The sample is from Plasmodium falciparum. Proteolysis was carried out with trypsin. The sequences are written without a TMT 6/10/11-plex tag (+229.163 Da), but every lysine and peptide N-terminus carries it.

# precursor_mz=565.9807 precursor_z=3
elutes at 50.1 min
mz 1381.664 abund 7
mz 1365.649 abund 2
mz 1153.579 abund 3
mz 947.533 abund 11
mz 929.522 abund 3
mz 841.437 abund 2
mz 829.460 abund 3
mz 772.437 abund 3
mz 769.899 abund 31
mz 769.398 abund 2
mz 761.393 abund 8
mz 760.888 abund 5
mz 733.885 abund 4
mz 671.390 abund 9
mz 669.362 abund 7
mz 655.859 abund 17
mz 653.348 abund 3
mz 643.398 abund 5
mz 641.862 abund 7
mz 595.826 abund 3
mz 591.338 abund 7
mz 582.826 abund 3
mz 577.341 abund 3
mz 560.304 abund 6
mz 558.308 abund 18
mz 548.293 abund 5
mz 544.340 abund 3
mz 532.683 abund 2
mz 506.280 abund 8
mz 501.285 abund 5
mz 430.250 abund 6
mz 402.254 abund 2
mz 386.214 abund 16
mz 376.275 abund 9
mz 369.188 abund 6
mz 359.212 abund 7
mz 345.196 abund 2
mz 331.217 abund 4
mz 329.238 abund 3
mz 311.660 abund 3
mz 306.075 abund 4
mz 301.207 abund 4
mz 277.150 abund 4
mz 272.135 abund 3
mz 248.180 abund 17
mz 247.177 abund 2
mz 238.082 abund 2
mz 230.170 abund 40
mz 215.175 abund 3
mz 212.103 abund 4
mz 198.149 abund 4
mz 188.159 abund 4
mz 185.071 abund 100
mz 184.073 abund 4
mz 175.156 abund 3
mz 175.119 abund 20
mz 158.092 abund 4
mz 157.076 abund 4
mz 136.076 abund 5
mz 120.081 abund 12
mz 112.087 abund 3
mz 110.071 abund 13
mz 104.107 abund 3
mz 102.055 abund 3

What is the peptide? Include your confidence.
EFFNGKEPNR
Assignment confidence: 99%

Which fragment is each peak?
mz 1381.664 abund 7 [unknown]
mz 1365.649 abund 2 [unknown]
mz 1153.579 abund 3 [unknown]
mz 947.533 abund 11 [unknown]
mz 929.522 abund 3 [unknown]
mz 841.437 abund 2 [unknown]
mz 829.460 abund 3 [unknown]
mz 772.437 abund 3 [unknown]
mz 769.899 abund 31 [unknown]
mz 769.398 abund 2 [unknown]
mz 761.393 abund 8 [unknown]
mz 760.888 abund 5 [unknown]
mz 733.885 abund 4 [unknown]
mz 671.390 abund 9 [unknown]
mz 669.362 abund 7 [y9(2+)]
mz 655.859 abund 17 [b7(2+)]
mz 653.348 abund 3 [b3]
mz 643.398 abund 5 [unknown]
mz 641.862 abund 7 [unknown]
mz 595.826 abund 3 [y8(2+)]
mz 591.338 abund 7 [b6(2+)]
mz 582.826 abund 3 [b6-NH3(2+)]
mz 577.341 abund 3 [unknown]
mz 560.304 abund 6 [p-NH3(3+)]
mz 558.308 abund 18 [unknown]
mz 548.293 abund 5 [unknown]
mz 544.340 abund 3 [unknown]
mz 532.683 abund 2 [unknown]
mz 506.280 abund 8 [b2]
mz 501.285 abund 5 [unknown]
mz 430.250 abund 6 [unknown]
mz 402.254 abund 2 [unknown]
mz 386.214 abund 16 [y3]
mz 376.275 abund 9 [unknown]
mz 369.188 abund 6 [y3-NH3]
mz 359.212 abund 7 [b1]
mz 345.196 abund 2 [unknown]
mz 331.217 abund 4 [a1]
mz 329.238 abund 3 [unknown]
mz 311.660 abund 3 [unknown]
mz 306.075 abund 4 [unknown]
mz 301.207 abund 4 [unknown]
mz 277.150 abund 4 [unknown]
mz 272.135 abund 3 [y2-NH3]
mz 248.180 abund 17 [unknown]
mz 247.177 abund 2 [unknown]
mz 238.082 abund 2 [unknown]
mz 230.170 abund 40 [tag ion]
mz 215.175 abund 3 [unknown]
mz 212.103 abund 4 [unknown]
mz 198.149 abund 4 [unknown]
mz 188.159 abund 4 [unknown]
mz 185.071 abund 100 [unknown]
mz 184.073 abund 4 [unknown]
mz 175.156 abund 3 [unknown]
mz 175.119 abund 20 [y1]
mz 158.092 abund 4 [y1-NH3]
mz 157.076 abund 4 [unknown]
mz 136.076 abund 5 [unknown]
mz 120.081 abund 12 [immonium F]
mz 112.087 abund 3 [immonium R-NH3]
mz 110.071 abund 13 [unknown]
mz 104.107 abund 3 [unknown]
mz 102.055 abund 3 [immonium E]

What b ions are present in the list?
b1, b2, b3, b6 and b7.

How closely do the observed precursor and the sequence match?
With a calculated m/z of 565.9788, the error comes to +3.3 ppm.